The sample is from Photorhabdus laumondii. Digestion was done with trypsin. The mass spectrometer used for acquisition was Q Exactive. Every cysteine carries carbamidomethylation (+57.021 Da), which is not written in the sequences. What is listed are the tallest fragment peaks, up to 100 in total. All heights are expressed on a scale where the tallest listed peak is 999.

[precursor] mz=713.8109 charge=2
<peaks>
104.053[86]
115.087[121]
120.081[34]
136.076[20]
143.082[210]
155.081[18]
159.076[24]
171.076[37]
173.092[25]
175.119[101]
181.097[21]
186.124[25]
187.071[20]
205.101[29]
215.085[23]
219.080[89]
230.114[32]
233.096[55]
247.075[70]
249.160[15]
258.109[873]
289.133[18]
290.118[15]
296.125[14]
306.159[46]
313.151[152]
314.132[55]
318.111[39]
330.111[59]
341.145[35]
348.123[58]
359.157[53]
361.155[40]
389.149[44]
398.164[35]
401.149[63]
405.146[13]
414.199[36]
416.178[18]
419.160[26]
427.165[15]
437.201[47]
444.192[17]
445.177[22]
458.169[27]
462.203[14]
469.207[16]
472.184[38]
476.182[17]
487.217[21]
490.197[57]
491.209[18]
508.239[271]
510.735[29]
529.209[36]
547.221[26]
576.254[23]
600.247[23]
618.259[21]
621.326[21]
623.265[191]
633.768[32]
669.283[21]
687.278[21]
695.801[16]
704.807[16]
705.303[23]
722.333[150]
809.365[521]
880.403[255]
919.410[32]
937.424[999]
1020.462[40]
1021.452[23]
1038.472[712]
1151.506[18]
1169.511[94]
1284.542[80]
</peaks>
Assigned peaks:
- 175.12: y1 +R
- 306.16: y2 +M
- 437.20: y3 +M
- 508.24: y4 +A
- 623.27: y5 +D
- 722.33: y6 +V
- 809.37: y7 +S
- 880.40: y8 +A
- 937.42: y9 +G
- 1038.47: y10 +T
- 1169.51: y11 +M
- 1284.54: y12 +D
- 143.08: b2 +AA
- 258.11: b3 +D
- 389.15: b4 +M
- 490.20: b5 +T
- 547.22: b6 +G
- 618.26: b7 +A
- 289.13: y2-NH3
- 491.21: y4-NH3
- 1020.46: y10-H2O
- 1021.45: y10-NH3
- 510.74: y10-H2O^2+
- 1151.51: y11-H2O
- 576.25: y11-H2O^2+
- 633.77: y12-H2O^2+
- 669.28: y13-H2O^2+
- 472.18: b5-H2O
- 529.21: b6-H2O
- 600.25: b7-H2O
- 687.28: b8-H2O
- 115.09: a2
- 230.11: a3
- 361.16: a4
- 462.20: a5
- 704.81: prec-H2O^2+
- 159.08: TG internal
- 187.07: AD internal
- 205.10: MT-CO internal
- 215.09: MT-H2O internal
- 219.08: DM-CO internal
- 233.10: MT internal
- 247.08: DM internal
- 290.12: MTG internal
- 318.11: ADM internal
- 330.11: DMT-H2O internal
- 348.12: DMT internal
- 405.15: DMTG internal
- 419.16: ADMT internal
- 104.05: imm. M
- 705.30: prec-H2O^2+ isotope
Candidate peptides:
#1 AADMTGASVDAMMR, very high
Mods: none
Precursor error: +1.5 ppm
Bond coverage: 12 of 13
From protein: Large ribosomal subunit protein uL11 (rplK, P60103)
Location: 114-127
Observed mass: 1425.607 Da